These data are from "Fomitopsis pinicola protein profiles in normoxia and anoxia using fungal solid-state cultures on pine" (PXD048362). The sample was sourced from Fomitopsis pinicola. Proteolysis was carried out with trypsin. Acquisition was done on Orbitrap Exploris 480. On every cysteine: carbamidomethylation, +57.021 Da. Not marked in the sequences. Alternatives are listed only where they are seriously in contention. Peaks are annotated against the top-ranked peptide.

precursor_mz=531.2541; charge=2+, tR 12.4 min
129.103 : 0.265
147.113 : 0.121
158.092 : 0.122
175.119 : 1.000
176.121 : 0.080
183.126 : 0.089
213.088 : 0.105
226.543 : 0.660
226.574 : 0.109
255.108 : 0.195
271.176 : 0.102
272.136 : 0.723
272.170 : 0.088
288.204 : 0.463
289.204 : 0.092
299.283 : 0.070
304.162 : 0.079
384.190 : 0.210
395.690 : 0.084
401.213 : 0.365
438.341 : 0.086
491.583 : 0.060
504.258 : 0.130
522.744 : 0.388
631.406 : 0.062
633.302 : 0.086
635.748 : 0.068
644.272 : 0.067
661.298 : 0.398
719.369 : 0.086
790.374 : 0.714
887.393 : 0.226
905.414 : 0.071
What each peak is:
| m/z | ion |
|---|---|
| 158.092 | y(1)-NH3 |
| 175.119 | y(1) |
| 176.121 | y(1) M+1 |
| 213.088 | int DP |
| 255.108 | b(2)-NH3 |
| 272.136 | b(2) |
| 304.162 | y(2) |
| 384.190 | y(3)-NH3 |
| 395.690 | y(6)++ |
| 401.213 | y(3) |
| 522.744 | p-NH3++ |
| 633.302 | a(5) |
| 644.272 | b(5)-NH3 |
| 661.298 | b(5) |
| 790.374 | y(6) |
| 887.393 | b(7) |
Candidate peptides:
1. RDPYEPER [secure]
Chemical formula: C45H68N14O16; Calculated monoisotopic mass: 1060.4938 Da; Precursor mass error: -0.1 ppm; Share of listed intensity explained: 65%; Bond coverage: 4 of 7; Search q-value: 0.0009; Stretches of unproven order: R1-D2, P3-E5